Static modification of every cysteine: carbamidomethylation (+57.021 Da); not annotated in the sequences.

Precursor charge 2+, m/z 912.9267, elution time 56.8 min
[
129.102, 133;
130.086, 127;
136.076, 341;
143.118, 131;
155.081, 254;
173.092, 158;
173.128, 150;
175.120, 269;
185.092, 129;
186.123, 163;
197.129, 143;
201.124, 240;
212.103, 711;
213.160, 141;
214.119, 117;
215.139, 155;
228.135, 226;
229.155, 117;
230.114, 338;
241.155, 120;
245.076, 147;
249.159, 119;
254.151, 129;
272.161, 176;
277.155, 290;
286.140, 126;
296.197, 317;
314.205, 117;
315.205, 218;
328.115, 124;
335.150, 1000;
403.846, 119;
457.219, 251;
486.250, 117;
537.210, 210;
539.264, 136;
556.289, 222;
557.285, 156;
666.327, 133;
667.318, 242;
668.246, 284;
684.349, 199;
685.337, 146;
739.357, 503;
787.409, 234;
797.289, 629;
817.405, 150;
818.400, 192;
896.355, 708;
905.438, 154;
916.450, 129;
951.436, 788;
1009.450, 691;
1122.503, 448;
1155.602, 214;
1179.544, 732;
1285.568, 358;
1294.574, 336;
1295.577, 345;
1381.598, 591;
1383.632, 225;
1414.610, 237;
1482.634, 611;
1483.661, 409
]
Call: ATGLTSDGLLVEMSDCR, 0.99
Molecular formula: C73H125N21O29S2
Monoisotopic mass: 1823.8393 Da
Matched intensity: 49%
Neutral mass: 1823.839 Da
Residues the ladder does not order: A1-T2, G8-L9, S14-D15
Peak identities: y1 175.120 | y2 335.150 | y4 537.210 | y5 668.246 | y6 797.289 | y7 896.355 | y8 1009.450 | y10 1179.544 | y11 1294.574 | y12 1381.598 | y13 1482.634 | b2 173.092 | b3 230.114 | b2-H2O 155.081 | b3-H2O 212.103 | LT-H2O internal 197.129 | LV internal 213.160 | LT internal 215.139 | TGL-H2O internal 254.151 | TGL internal 272.161 | DGL internal 286.140 | y11 M+1 1295.577

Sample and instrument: The digesting enzyme was trypsin. Dissociation method: HCD.